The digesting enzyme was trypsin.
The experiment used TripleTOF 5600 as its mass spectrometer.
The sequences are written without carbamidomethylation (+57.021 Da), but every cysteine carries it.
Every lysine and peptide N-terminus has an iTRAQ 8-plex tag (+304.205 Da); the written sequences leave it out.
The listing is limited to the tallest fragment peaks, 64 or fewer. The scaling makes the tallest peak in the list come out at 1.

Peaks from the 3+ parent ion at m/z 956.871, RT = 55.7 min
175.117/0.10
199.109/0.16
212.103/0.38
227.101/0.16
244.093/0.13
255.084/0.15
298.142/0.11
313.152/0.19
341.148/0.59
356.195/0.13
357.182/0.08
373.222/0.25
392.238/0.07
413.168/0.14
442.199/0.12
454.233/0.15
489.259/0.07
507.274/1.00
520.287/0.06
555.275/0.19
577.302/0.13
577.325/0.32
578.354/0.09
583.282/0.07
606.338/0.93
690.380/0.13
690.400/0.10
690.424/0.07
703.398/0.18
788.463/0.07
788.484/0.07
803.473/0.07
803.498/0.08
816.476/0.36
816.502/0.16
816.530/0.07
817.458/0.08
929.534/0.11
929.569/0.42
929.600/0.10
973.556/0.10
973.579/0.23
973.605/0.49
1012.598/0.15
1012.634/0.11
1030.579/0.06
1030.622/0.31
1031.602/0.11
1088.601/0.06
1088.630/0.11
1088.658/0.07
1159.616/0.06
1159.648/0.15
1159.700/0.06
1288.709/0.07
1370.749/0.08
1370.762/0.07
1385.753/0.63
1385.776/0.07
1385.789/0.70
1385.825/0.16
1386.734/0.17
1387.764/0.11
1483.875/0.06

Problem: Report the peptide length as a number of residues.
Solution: The peptide has 24 residues.

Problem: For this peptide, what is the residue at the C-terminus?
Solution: The residue is arginine (R).

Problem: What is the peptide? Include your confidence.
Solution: {"SDVPIITPNELPEADGLLLGFPTR": "99%"}

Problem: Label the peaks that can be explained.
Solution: y1 (175.117); TP internal (199.109); PN internal (212.103); PE internal (227.101); NE internal (244.093); PEA internal (298.142); TPN internal (313.152); PNE internal (341.148); y3-NH3 (356.195); y3 (373.222); b1 (392.238); PEAD internal (413.168); PNEL internal (454.233); b2-H2O (489.259); b2 (507.274); y4 (520.287); y5 (577.302); a3 (578.354); b3 (606.338); y6 (690.400); b4 (703.398); a5 (788.484); y7 (803.473); b5 (816.476); b6 (929.569); y9 (973.579); b7-H2O (1012.598); b7 (1030.622); y10 (1088.601); y11 (1159.648); y12 (1288.709); b10 (1370.749); y13 (1385.753)

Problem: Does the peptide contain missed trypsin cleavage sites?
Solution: Missed sites: 0.

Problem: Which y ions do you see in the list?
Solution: y1, y3, y4, y5, y6, y7, y9, y10, y11, y12 and y13.

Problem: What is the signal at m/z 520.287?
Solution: Ion: y4. m/z: 520.287. Corresponds to the last 4 residues (FPTR), charge 1+.

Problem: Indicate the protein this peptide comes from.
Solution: NAD(P)H dehydrogenase (quinone) (Ahy_A02g005799, A0A445DRP4), residues 59 to 82.